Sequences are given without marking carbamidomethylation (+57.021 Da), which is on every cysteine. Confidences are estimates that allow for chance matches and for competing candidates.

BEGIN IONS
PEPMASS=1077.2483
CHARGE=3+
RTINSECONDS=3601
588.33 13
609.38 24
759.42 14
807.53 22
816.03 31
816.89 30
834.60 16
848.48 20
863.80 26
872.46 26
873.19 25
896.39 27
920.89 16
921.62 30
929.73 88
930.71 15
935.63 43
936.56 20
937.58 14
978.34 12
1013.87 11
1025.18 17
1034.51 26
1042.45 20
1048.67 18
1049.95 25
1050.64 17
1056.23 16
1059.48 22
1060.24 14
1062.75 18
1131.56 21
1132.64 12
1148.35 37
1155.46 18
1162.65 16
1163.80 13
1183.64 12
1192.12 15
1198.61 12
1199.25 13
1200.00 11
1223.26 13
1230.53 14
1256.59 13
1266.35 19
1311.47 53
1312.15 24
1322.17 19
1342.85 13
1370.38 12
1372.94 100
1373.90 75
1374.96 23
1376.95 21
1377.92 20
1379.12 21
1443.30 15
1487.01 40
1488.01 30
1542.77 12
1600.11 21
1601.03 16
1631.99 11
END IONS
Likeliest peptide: GVHAIMPGASPIGSGQGILNPLNLSFIIEQAK
Confidence: very strong
Could also be: none
Mods: none
Formula: C145H237N39O42S
Calculated monoisotopic mass: 3228.7329 Da
Share of listed intensity explained: 56%
Cleavages seen: 14 of 31
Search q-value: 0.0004
From protein: Thiazole synthase (thiG, O31618)
Location: 147-178
Species: Bacillus subtilis
Measured neutral mass: 3228.723 Da
Peptide ends: one end was not made by the enzyme
Marked peaks: y5 588.33; b6 609.38; b17++ 759.42; b18++ 816.03; b9 834.60; y7 848.48; b19-H2O++ 863.80; b10 921.62; b20++ 929.73; y8 935.63; y8 isotope 936.56; y18++ or b21++ 978.34; y9 1048.67; b24++ 1148.35; y22++ 1155.46; y10 1162.65; y10 isotope 1163.80; y26++ 1311.47; b27++ 1322.17; y12 1372.94; y12 isotope 1373.90; y27++ 1376.95; y13 1487.01; y13 isotope 1488.01; b31++ 1542.77; y14 1600.11; y14 isotope 1601.03

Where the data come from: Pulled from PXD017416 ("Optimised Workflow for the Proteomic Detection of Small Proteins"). Origin (species): Bacillus subtilis subsp. subtilis str. 168. Sample details: strain: 168 trp+; material: cells (intracellular proteins); extract: Lys-C digest; method: LTQ Orbitrap Elite, CID. Note that fragmentation was by CID. Fragments were measured at unit resolution, so match them within 0.5 m/z.